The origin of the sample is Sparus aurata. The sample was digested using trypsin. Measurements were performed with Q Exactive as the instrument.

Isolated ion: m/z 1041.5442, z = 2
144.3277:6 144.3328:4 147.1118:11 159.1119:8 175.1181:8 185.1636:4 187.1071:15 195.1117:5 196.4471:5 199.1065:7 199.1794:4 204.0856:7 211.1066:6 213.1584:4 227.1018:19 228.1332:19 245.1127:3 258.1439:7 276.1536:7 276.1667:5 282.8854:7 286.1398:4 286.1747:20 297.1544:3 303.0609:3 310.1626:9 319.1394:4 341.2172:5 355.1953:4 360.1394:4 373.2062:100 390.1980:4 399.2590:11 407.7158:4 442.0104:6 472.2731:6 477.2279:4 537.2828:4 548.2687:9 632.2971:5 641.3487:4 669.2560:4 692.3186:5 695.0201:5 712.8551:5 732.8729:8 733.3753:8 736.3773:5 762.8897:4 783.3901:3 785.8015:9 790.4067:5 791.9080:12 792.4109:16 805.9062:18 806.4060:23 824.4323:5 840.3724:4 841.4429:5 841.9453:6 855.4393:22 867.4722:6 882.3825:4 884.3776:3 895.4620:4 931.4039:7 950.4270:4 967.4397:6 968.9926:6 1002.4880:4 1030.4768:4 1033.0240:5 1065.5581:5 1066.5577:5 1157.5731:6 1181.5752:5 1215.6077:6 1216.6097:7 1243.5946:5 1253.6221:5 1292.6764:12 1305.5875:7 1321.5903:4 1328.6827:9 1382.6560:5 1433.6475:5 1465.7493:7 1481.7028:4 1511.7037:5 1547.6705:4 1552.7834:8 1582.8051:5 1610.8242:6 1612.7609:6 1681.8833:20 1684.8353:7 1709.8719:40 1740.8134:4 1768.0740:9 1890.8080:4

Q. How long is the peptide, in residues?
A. The peptide has 19 residues.

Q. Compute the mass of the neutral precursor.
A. Applying (m/z − 1.00728) × 2 yields 2081.074 Da.

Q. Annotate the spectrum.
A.
  147.1118 y1
  159.1119 a2
  185.1636 internal VL-28
  187.1071 b2
  199.1065 internal PE-28
  213.1584 internal VL
  227.1018 internal PE
  258.1439 y2-18
  276.1536 y2
  286.1747 b3
  319.1394 internal GNF
  355.1953 y3-18
  373.2062 y3
  399.2590 b4
  472.2731 y4
  736.3773 b7-18
  790.4067 y7
  805.9062 b15^2
  806.4060 b15^2 M+1
  855.4393 b16^2
  867.4722 b8
  1002.4880 y9
  1033.0240 prec-17^2
  1215.6077 y11
  1216.6097 y11 M+1
  1292.6764 b12
  1328.6827 y12
  1465.7493 y13
  1552.7834 y14
  1681.8833 a16
  1709.8719 b16

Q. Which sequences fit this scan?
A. SVVLMSHLGRPDGNFVPEK
Confidence in the match: 99%
Other possibilities: none

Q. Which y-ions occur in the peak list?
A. y1, y2, y3, y4, y7, y9, y11, y12, y13 and y14.